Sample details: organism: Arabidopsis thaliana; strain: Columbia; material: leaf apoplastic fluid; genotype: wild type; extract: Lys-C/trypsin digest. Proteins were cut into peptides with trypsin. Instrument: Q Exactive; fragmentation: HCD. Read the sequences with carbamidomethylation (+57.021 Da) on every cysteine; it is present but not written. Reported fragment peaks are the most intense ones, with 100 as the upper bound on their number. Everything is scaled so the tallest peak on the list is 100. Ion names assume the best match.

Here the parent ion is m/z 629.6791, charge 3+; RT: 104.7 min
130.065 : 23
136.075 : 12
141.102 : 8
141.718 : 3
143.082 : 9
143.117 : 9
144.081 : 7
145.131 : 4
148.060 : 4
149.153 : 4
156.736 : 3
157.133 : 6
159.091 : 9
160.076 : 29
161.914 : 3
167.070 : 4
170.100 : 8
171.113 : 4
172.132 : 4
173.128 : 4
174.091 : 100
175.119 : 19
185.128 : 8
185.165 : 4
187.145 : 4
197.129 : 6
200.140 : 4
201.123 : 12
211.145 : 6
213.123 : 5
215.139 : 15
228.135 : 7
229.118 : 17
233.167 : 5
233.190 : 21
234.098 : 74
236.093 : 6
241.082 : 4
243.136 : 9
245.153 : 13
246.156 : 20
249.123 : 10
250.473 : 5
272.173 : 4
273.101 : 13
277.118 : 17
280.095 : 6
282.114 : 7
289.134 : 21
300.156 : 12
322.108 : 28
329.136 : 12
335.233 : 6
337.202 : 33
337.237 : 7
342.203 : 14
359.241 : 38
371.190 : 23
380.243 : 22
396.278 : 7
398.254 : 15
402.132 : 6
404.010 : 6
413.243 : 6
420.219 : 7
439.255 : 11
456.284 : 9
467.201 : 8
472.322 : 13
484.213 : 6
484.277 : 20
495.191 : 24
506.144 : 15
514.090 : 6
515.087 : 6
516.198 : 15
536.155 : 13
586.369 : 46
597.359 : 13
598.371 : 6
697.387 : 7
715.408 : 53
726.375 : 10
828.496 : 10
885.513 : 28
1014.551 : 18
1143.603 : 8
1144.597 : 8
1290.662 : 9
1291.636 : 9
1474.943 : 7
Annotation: y1 +R at 175.119 | y2 +A at 246.156 | y3 +I at 359.241 | y4 +I at 472.322 | y5 +N at 586.369 | y6 +E at 715.408 | y7 +L at 828.496 | y8 +G at 885.513 | y9 +E at 1014.551 | y10 +E at 1143.603 | y11 +F at 1290.662 | b2 +AA at 143.082 | b4 +LD at 371.190 | b5 +L at 484.277 | b6 +I at 597.359 | y6-18 at 697.387 | a5 at 456.284 | int. ALD at 300.156 | int. LDL at 342.203 | y10 13C at 1144.597
Peptide call: AALDLIFEEGLENIIAR 99%
Modified residues: none
Theoretical neutral mass: 1886.0149 Da
Intensity explained: 31%
Bonds covered: 14 of 16
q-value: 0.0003
Order not fixed by the main ion series: L3-D4